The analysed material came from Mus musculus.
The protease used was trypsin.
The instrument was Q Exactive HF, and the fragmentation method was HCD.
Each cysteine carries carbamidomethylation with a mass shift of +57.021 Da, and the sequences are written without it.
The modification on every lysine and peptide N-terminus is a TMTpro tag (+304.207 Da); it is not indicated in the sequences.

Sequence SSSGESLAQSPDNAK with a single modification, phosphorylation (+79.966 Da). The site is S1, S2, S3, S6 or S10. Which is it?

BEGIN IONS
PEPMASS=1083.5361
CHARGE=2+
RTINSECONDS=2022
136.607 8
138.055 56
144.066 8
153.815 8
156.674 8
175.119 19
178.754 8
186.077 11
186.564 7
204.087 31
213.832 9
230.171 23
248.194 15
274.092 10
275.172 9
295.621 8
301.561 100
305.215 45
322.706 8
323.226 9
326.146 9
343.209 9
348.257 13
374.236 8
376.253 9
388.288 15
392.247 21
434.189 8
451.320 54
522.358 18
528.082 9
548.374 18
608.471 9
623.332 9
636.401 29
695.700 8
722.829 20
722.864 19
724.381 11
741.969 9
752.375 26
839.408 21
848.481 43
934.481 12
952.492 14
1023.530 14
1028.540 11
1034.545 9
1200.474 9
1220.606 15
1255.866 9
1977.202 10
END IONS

The site is S10: SSSGESLAQS(ph)PDNAK. Localization to S10 is in line with b6 at 839.408, b7 at 952.492 and b8 at 1023.530; localization to S6 is not. Compatible with b6 at 839.408, b7 at 952.492 and b8 at 1023.530: S10. Not compatible: S3. Placement on S10 fits b6 at 839.408, b7 at 952.492 and b8 at 1023.530; placement on S2 does not.

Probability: 0.99
Fragment ions: 451.32 [y1 +K]; 522.36 [y2 +A]; 636.40 [y3 +N]; 848.48 [y5 +PD]; 392.25 [b1 +S]; 623.33 [b4 +SSG]; 752.38 [b5 +E]; 839.41 [b6 +S]; 952.49 [b7 +L]; 1023.53 [b8 +A]; 934.48 [b7-H2O]; 1220.61 [b10-H3PO4]; 724.38 [a5]; 1034.55 [prec-H3PO4 2+]; 305.22 [tag ion]